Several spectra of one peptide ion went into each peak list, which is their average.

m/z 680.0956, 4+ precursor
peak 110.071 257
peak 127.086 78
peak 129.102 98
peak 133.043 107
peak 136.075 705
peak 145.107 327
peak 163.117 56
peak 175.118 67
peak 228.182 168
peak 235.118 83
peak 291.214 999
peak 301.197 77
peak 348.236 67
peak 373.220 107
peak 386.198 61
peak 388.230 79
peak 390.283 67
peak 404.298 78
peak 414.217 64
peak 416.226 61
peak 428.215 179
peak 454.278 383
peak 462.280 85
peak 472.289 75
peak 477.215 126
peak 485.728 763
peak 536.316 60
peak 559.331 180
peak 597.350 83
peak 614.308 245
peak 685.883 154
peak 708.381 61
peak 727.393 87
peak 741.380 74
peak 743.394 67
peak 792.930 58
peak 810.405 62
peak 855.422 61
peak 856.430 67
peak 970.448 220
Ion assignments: 291.214 [y1+ +K(itraq4)] | 454.278 [y2+ +Y] | 614.308 [y3+ +C(cam)] | 727.393 [y4+ +L] | 856.430 [y5+ +E] | 685.883 [y8++ +K(itraq4)IE] | 743.394 [y9++ +D] | 792.930 [y10++ +V] | 741.380 [b5+] | 855.422 [b6+ +N] | 428.215 [b6++] | 970.448 [b7+ +D] | 485.728 [b7++] | 810.405 [b11++] | 477.215 [b7-NH3++] | 388.230 [internal DK(itraq4)] | 133.043 [immonium C(cam)] | 136.075 [immonium Y] | 145.107 [intact tag]
Top hit: (itraq4)-RYYGGNDYVDK(itraq4)IEELC(cam)YK(itraq4) - 99%
Mods: an iTRAQ 4-plex tag on the N-terminus, an iTRAQ 4-plex tag on K11, carbamidomethylation on C16 and an iTRAQ 4-plex tag on K18
Theoretical neutral mass: 2716.3532 Da
Protein: Serine hydroxymethyltransferase (SHMT, Q8I566)
Residues: 62-79
Protein's organism: Plasmodium falciparum
Order not fixed by the main ion series: R1-G5, I12-E13

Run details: Sampled organism(s): Plasmodium falciparum. Fragmentation mode: HCD.